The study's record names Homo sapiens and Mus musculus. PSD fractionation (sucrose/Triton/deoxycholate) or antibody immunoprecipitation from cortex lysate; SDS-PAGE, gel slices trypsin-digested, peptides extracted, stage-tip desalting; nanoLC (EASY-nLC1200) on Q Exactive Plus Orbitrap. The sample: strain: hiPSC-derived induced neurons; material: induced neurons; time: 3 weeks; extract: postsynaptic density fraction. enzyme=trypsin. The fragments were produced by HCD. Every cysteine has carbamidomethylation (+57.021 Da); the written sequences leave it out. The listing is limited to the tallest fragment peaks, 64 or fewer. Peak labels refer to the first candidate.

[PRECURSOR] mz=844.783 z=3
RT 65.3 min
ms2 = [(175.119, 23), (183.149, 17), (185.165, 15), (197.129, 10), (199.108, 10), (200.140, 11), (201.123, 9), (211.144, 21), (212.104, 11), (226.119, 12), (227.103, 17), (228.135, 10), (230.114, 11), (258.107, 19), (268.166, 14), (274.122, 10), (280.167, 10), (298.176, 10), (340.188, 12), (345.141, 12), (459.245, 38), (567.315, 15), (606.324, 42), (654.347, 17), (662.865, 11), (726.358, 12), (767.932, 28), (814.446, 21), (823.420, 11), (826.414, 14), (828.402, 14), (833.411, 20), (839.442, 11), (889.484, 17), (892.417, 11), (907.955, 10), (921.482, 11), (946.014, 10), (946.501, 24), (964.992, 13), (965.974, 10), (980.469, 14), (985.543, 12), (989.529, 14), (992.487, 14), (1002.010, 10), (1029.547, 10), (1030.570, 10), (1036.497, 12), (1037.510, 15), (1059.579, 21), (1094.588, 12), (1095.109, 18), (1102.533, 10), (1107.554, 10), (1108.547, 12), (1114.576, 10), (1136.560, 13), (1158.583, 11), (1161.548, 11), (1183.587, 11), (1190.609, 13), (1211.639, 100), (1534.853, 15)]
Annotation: 230.114 a2, 258.107 b2, 280.167 SPL-H2O internal, 298.176 SPL internal, 340.188 LPE internal, 345.141 b3, 606.324 y12(2+), 654.347 y13-NH3(2+), 662.865 y13(2+), 767.932 y15(2+), 889.484 y18(2+), 946.014 y19(2+), 980.469 b10-H2O, 985.543 y10, 989.529 y20(2+), 1094.588 y22(2+), 1114.576 y11, 1190.609 b12-H2O, 1211.639 y12, 1534.853 y15
Leading candidate: QESPLSLGADPLLPEGASRPPVSSK (confidence 90%)
Modifications: none
Formula: C110H182N30O38
Cleavages seen: 10 of 24
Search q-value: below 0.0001
From protein: Microtubule-associated serine/threonine-protein kinase 1 (MAST1, Q9Y2H9)
Residues: 1334-1358
Organism: Homo sapiens
Measured neutral mass: 2531.327 Da
Stretches of unproven order: Q1-E2, P4-L5, G8-D10, P11-L12, G16-K25